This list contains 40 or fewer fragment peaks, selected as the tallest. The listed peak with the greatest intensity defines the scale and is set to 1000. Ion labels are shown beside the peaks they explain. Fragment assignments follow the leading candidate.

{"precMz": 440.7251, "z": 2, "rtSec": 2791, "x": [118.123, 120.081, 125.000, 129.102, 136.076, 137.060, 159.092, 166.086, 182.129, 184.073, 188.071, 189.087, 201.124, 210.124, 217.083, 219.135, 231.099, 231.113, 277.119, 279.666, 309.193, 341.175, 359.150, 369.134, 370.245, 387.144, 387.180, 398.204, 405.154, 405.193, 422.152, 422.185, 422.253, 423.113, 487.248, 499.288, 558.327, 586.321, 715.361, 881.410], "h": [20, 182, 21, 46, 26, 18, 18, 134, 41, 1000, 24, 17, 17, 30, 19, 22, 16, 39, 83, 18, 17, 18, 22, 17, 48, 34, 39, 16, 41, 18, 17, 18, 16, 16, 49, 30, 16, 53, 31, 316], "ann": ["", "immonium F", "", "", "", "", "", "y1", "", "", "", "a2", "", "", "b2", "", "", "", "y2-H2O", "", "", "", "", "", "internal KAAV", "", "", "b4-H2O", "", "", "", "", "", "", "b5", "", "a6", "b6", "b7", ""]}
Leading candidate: SEKAAVEF - near certain, 98%
PTMs: none; Elemental formula: C39H61N9O14; Backbone bonds with an ion: 4 of 7; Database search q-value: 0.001; Protein's organism: Homo sapiens; Observed mass: 879.436 Da; Residues the ladder does not order: S1-E2, K3-A5

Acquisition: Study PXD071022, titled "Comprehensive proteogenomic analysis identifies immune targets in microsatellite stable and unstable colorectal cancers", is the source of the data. The sample was obtained from Homo sapiens. Sample details: material: primary tumor tissue (large intestine); clinical group: colorectal adenocarcinoma; extract: HLA class I peptides (W6/32 immunoprecipitation). Protease treatment was omitted before the peptides were measured. Instrument used: Orbitrap Ascend.